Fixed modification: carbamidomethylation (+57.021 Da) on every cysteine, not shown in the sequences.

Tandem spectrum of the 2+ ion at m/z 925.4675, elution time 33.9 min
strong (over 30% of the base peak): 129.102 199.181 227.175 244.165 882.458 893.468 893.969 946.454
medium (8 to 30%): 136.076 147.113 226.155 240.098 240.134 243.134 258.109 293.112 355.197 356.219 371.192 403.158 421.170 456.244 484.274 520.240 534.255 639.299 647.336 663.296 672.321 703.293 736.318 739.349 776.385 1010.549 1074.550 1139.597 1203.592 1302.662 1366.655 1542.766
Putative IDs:
#1 ILEQYEKPLSEM[Oxidation]EPK 99%
Mods: oxidation on M12
Formula: C82H132N18O28S
Calculated mass: 1848.9179 Da
Explained intensity: 96%
Protein match: Rho guanine nucleotide exchange factor 10 (ARHGEF10, O15013)
Organism: Homo sapiens
Neutral mass: 1848.920 Da
Marked peaks: 946.454 = y8+ | 244.165 = y2+ | 882.458 = y8-CH4SO+ | 199.181 = a2+ | 893.969 = p-CH4SO++ isotope | 227.175 = b2+ | 129.102 = y1-H2O+ | 893.468 = p-CH4SO++ | 1010.549 = y9-CH4SO+ | 1074.550 = y9+ | 226.155 = y2-H2O+ | 371.192 = LEQ internal | 240.098 = EQ-H2O internal | 258.109 = EQ internal | 1139.597 = y10-CH4SO+ | 1302.662 = y11-CH4SO+ | 520.240 = y4+ | 403.158 = EQY-H2O internal | 1366.655 = y11+ | 355.197 = y3-H2O+ | 293.112 = YE internal | 243.134 = LE internal | 739.349 = y12-NH3++ | 136.076 = imm(Y) | 736.318 = y6+ | 703.293 = PLSEM[Oxidation]E internal | 421.170 = EQY internal | 1203.592 = y10+ | 456.244 = y4-CH4SO+ | 356.219 = b3+ | 484.274 = b4+ | 647.336 = b5+ | 534.255 = LEQY internal | 776.385 = b6+ | 672.321 = y6-CH4SO+ | 147.113 = y1+ | 1542.766 = b13-CH4SO+

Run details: The specimen is from Homo sapiens. Proteins were digested with trypsin. Ions fragmented via HCD.